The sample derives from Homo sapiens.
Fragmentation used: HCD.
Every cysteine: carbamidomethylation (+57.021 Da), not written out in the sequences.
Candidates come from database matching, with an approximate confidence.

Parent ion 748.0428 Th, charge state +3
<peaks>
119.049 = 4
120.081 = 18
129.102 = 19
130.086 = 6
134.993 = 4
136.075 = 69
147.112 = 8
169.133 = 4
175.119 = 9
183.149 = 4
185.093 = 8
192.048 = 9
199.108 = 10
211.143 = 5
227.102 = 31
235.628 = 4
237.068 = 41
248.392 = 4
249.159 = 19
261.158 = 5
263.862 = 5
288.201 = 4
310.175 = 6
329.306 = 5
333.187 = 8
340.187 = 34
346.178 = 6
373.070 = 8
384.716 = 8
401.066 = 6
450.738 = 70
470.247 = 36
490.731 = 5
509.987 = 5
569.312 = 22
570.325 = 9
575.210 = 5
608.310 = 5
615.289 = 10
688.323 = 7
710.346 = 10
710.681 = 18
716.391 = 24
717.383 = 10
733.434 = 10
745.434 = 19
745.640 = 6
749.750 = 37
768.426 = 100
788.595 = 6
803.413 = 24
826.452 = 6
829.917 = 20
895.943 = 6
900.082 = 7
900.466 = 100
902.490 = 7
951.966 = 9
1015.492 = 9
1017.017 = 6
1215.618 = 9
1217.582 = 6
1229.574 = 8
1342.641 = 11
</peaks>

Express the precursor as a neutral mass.
2241.107 Da = 3 × (m/z − 1.00728).

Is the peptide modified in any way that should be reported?
The answer is no.

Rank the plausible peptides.
LPELMAEKDSLDPSFVHASR
Probability correct: 99%
Other contenders: none in contention

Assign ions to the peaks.
imm F 120.08
y1 175.12
a2 183.15
int(PS) 185.09
int(PE-CO) 199.11
b2 211.14
int(PE) 227.10
y4²⁺ 235.63
y3 333.19
b3 340.19
y8²⁺ 450.74
y4 470.25
y5 569.31
y11²⁺ 608.31
y19³⁺ 710.35
y19³⁺ isotope 710.68
y6 716.39
y7 803.41
y15²⁺ 829.92
y8 900.47
y17²⁺ 951.97
y9 1015.49
y11 1215.62
b12 1342.64